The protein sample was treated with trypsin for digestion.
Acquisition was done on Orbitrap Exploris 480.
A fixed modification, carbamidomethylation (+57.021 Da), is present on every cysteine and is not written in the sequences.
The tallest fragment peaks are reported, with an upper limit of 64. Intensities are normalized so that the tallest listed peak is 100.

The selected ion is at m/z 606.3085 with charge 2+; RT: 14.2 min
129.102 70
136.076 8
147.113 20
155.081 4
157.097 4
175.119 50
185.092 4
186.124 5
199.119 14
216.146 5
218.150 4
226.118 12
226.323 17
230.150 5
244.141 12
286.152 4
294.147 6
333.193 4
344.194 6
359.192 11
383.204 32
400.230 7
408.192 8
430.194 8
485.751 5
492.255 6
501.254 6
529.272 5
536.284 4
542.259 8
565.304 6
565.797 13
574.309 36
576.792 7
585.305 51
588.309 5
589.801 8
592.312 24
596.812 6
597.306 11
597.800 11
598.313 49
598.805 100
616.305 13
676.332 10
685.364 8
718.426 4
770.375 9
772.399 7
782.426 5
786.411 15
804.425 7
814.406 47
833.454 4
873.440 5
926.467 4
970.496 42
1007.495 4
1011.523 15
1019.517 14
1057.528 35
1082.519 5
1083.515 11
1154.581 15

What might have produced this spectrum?
1) KGEDFVKNM[+15.9949]K, 0.99

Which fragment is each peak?
| m/z | ion |
|---|---|
| 129.102 | y1-18 |
| 147.113 | y1 |
| 186.124 | b2 |
| 230.150 | y2-64 |
| 294.147 | y2 |
| 344.194 | y3-64 |
| 383.204 | y6-17^2+ |
| 408.192 | y3 |
| 430.194 | b4 |
| 536.284 | y4 |
| 542.259 | y9^2+ |
| 574.309 | precursor-64^2+ |
| 597.306 | precursor-18^2+ |
| 597.800 | precursor-17^2+ |
| 676.332 | b6 |
| 718.426 | y6-64 |
| 782.426 | y6 |
| 786.411 | b7-18 |
| 804.425 | b7 |
| 833.454 | y7-64 |
| 1019.517 | y9-64 |
| 1083.515 | y9 |

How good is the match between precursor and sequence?
The calculated value is m/z 606.3081, and the resulting error is +0.7 ppm.

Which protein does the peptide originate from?
Malate dehydrogenase, mitochondrial (Mdh2, P04636), residues 329 to 338 (shared; other genes: 1).

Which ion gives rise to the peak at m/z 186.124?
m/z 186.124 is labelled b2, which refers to the first 2 residues (KG), charge 1+.

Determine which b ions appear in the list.
b2, b4, b6 and b7.